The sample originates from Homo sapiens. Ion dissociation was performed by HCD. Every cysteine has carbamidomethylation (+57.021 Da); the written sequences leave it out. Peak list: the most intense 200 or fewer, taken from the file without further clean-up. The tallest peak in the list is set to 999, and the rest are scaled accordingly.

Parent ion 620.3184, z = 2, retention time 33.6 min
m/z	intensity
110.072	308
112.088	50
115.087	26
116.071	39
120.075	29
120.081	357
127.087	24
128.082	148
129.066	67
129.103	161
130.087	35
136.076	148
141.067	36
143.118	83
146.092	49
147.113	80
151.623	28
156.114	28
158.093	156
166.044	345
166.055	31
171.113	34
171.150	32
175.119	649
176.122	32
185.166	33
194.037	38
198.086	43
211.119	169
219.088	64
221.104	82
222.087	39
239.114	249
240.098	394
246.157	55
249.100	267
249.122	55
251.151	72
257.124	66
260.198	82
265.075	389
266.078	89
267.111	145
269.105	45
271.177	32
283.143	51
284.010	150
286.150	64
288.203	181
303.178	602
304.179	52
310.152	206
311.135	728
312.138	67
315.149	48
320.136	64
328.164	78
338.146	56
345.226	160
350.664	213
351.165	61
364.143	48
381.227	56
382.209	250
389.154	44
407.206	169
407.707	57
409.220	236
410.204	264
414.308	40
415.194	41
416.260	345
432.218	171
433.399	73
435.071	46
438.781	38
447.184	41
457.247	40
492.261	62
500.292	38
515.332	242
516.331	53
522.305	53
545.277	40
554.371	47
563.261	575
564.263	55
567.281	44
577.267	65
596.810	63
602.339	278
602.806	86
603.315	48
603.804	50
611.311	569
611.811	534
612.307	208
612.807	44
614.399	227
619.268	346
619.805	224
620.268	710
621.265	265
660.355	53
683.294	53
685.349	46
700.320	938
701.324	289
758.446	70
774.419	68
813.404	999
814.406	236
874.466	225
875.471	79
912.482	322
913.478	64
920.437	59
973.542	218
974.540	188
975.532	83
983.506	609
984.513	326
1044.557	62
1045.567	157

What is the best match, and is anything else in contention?
1) QQAVLHMEQR (secure, 99%)

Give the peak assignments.
mz,ion
175.119,y1 +R
303.178,y2 +Q
432.218,y3 +E
563.261,y4 +M
700.320,y5 +H
350.664,y5(2+)
813.404,y6 +L
407.206,y6(2+)
912.482,y7 +V
983.506,y8 +A
492.261,y8(2+)
257.124,b2 +QQ
328.164,b3 +A
158.093,y1-NH3
286.150,y2-NH3
415.194,y3-NH3
683.294,y5-NH3
239.114,b2-H2O
240.098,b2-NH3
310.152,b3-H2O
311.135,b3-NH3
409.220,b4-H2O
410.204,b4-NH3
522.305,b5-H2O
920.437,b8-NH3
611.311,parent-H2O(2+)
143.118,int AV-CO
171.113,int AV
251.151,int LH
269.105,int HM
110.072,immonium H
112.088,immonium R-NH3
176.122,y1 M+1
304.179,y2 M+1
312.138,b3-NH3 M+1
351.165,y5(2+) M+1
407.707,y6(2+) M+1
564.263,y4 M+1
611.811,parent-H2O(2+) M+1
612.307,parent-H2O(2+) M+2
612.807,parent-H2O(2+) M+3
701.324,y5 M+1
814.406,y6 M+1
913.478,y7 M+1
984.513,y8 M+1

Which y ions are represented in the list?
y1, y2, y3, y4, y5, y6, y7 and y8.

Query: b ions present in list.
b2 and b3.

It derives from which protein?
Nucleobindin-1 (NUCB1, Q02818), residues 390 to 399.